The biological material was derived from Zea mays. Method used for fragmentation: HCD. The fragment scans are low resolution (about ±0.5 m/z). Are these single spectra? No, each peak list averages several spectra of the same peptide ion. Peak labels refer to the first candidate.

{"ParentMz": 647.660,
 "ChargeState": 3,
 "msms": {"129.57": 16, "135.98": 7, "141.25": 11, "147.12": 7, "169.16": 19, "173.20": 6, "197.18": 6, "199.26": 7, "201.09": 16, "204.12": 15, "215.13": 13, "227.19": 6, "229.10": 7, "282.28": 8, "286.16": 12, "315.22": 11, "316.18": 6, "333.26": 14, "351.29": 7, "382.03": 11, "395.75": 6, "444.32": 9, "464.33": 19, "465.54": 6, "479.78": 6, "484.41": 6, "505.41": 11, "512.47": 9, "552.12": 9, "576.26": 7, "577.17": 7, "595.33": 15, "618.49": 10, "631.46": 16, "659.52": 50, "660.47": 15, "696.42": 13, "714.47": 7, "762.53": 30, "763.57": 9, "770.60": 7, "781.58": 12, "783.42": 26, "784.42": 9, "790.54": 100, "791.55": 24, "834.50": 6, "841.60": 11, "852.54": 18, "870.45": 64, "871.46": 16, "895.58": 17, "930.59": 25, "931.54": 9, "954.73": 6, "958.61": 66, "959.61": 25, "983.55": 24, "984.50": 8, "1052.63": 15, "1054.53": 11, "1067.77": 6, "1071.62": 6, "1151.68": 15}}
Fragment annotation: 147.12 (y1), 204.12 (y2), 315.22 (y3-H2O), 333.26 (y3), 395.75 (b6^2+), 444.32 (b7^2+), 464.33 (y4), 479.78 (b8^2+), 484.41 (a4), 512.47 (b4), 576.26 (y11^2+), 595.33 (y5), 631.46 (a5), 659.52 (b5), 660.47 (b5 13C), 696.42 (y6), 762.53 (a6), 783.42 (y7), 784.42 (y7 13C), 790.54 (b6), 791.55 (b6 13C), 870.45 (y8), 871.46 (y8 13C), 958.61 (b8), 959.61 (b8 13C), 983.55 (y9), 984.50 (y9 13C), 1054.53 (y10), 1071.62 (b9), 1151.68 (y11)
Assignment: IREIFMPALSSTMMEGK [99%]
Mods: none; Monoisotopic mass: 1939.9570 Da; Share of listed intensity explained: 65%; Cleavages seen: 13 of 16; Stretches of unproven order: I1-I4